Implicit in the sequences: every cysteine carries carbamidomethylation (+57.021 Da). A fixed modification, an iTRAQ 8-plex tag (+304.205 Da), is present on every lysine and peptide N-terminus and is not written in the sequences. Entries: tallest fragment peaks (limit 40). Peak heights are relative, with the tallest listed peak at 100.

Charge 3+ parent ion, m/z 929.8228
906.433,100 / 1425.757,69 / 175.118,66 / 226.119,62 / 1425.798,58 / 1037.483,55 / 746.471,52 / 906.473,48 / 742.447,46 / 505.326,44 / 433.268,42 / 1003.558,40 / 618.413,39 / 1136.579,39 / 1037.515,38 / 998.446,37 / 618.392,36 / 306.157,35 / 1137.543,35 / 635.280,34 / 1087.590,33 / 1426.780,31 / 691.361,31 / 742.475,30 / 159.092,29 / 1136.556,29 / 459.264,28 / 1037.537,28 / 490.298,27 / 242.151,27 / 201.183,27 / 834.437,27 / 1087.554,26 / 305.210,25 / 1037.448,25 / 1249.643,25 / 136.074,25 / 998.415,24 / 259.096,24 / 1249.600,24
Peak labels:
906.43,b6
1425.76,y13
175.12,y1
1037.48,b7
742.45,y7
433.27,b1
1087.59,y10
1136.56,b8
459.26,y4
305.21,intact tag
1249.64,b9
Hits:
1) QSGVDDMVLLPQITEDAIVGNLR (prob. 90%)
PTMs: only the fixed ones
Calculated mass: 2786.4791 Da
Error: -11.7 ppm
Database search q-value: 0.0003

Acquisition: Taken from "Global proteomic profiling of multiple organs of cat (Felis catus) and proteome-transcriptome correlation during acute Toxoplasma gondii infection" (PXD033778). Sample source (organism): Felis catus. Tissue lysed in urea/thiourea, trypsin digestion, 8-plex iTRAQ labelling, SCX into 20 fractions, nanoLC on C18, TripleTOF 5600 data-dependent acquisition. Sample conditions: time: 7 days post-infection. Proteins were proteolysed with trypsin. MS used: TripleTOF 5600.